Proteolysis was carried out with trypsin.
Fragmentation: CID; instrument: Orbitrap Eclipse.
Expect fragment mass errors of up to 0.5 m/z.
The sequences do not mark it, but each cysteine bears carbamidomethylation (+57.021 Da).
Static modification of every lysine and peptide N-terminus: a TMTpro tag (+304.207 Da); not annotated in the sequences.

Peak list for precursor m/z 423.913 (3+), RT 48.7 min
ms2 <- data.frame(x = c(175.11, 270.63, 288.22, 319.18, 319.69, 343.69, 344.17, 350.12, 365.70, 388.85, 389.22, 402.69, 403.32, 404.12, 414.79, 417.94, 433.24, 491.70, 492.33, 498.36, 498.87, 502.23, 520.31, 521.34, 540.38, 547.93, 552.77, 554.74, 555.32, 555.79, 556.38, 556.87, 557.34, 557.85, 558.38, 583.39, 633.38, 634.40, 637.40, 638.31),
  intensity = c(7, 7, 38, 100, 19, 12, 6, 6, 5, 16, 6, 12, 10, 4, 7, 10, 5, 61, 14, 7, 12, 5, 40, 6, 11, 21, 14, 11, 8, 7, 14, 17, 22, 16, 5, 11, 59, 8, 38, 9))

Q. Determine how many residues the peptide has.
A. The peptide has 9 residues.

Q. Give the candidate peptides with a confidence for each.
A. SAGLPHDLR
Assignment confidence: 0.99

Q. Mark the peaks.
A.
y5^2+: 319.18
b7^2+: 491.70
b4: 633.38
b3: 520.31
y5: 637.40
y2: 288.22
y4: 540.38
p-18^3+: 417.94
y3: 403.32
y5 iso1: 638.31
b4 iso1: 634.40
y1: 175.11
y4^2+: 270.63
b3 iso1: 521.34
b5^2+: 365.70
b3-18: 502.23

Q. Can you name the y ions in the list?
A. y1, y2, y3, y4 and y5.

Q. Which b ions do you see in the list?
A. b3, b4, b5 and b7.

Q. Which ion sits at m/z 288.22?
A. The signal at m/z 288.22 corresponds to y2, namely the last 2 residues (LR), charge 1+.